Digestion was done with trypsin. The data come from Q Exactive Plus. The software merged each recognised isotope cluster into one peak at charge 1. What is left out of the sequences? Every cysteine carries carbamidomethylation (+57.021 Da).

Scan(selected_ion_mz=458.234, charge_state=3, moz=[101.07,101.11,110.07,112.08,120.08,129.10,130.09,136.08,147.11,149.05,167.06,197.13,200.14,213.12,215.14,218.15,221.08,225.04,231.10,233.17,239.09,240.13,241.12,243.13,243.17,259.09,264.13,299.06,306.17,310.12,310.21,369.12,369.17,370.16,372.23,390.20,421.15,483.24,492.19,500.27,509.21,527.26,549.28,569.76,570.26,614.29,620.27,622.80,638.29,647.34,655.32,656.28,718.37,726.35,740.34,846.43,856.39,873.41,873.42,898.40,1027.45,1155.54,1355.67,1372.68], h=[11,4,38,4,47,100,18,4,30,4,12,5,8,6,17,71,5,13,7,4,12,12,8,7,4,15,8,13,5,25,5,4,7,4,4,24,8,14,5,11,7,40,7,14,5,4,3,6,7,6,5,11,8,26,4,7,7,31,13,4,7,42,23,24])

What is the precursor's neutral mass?
The value is 1371.680 Da, the product of (m/z − 1.00728) and 3.

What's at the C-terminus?
K (lysine).

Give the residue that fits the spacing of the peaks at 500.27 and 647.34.
The observed gap, 147.07, agrees with the residue mass of phenylalanine (F), 147.07.

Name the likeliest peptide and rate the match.
KEEIFAQHGDAK
Match probability: 99%

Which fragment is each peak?
ion	m/z
y(1)	147.11
y(2)	218.15
y(4)	390.20
y(5)	527.26
y(5)^2	264.13
y(6)	655.32
y(7)	726.35
y(8)	873.42
y(11)^2	622.80
b(4)	500.27
b(5)	647.34
b(7)	846.43
b(10)	1155.54
y(1)-H2O	129.10
y(1)-NH3	130.09
y(2)-H2O	200.14
y(6)-NH3	638.29
y(8)-NH3	856.39
y(10)-H2O^2	549.28
y(11)-NH3^2	614.29
b(2)-H2O	240.13
b(2)-NH3	241.12
b(3)-H2O	369.17
b(3)-NH3	370.16
b(4)-NH3	483.24
b(10)-NH3^2	569.76
a(1)	101.11
precursor	1372.68
internal EI-CO	215.14
internal EE-CO	231.10
internal EI	243.13
internal EE	259.09
internal HGD	310.12
Q immonium	101.07
H immonium	110.07
F immonium	120.08

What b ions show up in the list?
b4, b5, b7 and b10.

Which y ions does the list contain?
y1, y2, y4, y5, y6, y7, y8 and y11.